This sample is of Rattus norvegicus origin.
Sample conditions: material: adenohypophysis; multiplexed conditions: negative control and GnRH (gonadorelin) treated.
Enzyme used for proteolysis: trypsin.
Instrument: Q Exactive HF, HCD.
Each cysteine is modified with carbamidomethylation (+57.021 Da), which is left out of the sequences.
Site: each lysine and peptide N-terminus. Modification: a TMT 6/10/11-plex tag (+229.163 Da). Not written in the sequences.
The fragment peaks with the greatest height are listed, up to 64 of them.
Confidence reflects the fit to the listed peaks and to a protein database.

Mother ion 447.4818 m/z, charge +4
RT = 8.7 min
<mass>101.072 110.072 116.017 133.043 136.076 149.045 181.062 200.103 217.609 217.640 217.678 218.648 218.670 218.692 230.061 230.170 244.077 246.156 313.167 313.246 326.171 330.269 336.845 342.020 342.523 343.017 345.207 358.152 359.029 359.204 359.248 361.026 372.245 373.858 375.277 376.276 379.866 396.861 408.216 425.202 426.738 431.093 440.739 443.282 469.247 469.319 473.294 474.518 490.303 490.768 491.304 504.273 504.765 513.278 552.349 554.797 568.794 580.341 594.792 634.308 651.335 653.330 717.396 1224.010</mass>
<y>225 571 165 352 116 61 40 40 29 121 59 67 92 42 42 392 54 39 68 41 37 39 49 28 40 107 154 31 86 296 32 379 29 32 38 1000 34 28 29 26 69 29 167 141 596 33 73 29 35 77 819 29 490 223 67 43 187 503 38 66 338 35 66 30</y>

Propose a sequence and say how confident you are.
AAAHHYGAQCDK
ID confidence: very high
Other candidates: none found

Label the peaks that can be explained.
376.276  y1+
491.304  y2+
469.247  b7++
110.072  H immonium
580.341  b4+
504.765  b8++
230.170  intact tag
133.043  C(cam) immonium
651.335  y3+
359.204  b5++
101.072  Q immonium
568.794  b9++
440.739  b6++
443.282  b3+
136.076  Y immonium
473.294  y2-H2O+
313.167  b7+++
552.349  a4+
634.308  y3-NH3+
717.396  b5+
336.845  b8+++
200.103  internal AQ
246.156  y2++
326.171  y3++
359.248  y1-NH3+
358.152  internal HYG
372.245  b2+

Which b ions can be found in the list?
b2, b3, b4, b5, b6, b7, b8 and b9.

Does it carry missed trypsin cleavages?
Missed cleavages: none.

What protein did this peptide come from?
NADH dehydrogenase [ubiquinone] 1 alpha subcomplex subunit 8 (Ndufa8, F7EXQ7), residues 78 to 89.